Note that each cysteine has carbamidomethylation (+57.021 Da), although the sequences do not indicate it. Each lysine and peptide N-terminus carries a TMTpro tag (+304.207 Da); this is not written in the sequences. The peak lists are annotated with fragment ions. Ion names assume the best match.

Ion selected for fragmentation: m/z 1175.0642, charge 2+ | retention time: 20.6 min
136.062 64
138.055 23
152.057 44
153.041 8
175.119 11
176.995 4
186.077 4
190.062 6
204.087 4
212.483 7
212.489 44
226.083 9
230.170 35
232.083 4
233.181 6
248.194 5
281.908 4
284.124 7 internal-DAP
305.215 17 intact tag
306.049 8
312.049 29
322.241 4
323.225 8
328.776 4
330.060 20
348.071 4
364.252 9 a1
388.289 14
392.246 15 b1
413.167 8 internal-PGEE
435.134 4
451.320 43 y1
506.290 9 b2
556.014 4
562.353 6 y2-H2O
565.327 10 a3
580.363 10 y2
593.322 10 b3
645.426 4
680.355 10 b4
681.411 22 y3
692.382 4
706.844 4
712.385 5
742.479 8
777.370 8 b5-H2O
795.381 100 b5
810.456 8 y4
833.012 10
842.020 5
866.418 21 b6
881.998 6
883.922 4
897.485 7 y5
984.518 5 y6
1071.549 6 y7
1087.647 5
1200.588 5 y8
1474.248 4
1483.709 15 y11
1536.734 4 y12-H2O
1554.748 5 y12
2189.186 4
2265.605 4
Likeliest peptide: SNSSDAPGEESSSETEK (prob. 0.99)
Calculated monoisotopic mass: 2348.1113 Da
Precursor error: +1.1 ppm
Matched intensity: 45%
Source protein: Nucleolar RNA helicase 2 (Ddx21, Q9JIK5)
Protein positions: 233-249
Species: Mus musculus

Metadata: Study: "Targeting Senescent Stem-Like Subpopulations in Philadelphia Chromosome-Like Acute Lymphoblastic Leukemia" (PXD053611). The origin of the sample is Mus musculus. Sample conditions: run type: fraction series; material: leukemia cells from xenograft; health: CRLF2-rearranged Ph-like B-cell acute lymphoblastic leukemia; treatment: ruxolitinib in vivo; extract: TiO2 phosphopeptide enrichment; mixed channels: ruxolitinib 0, 3, 7, 28, 56 days in two xenograft models; fraction: 13. Digest: trypsin. Peptides were fragmented with HCD and the spectra were recorded on Q Exactive HF.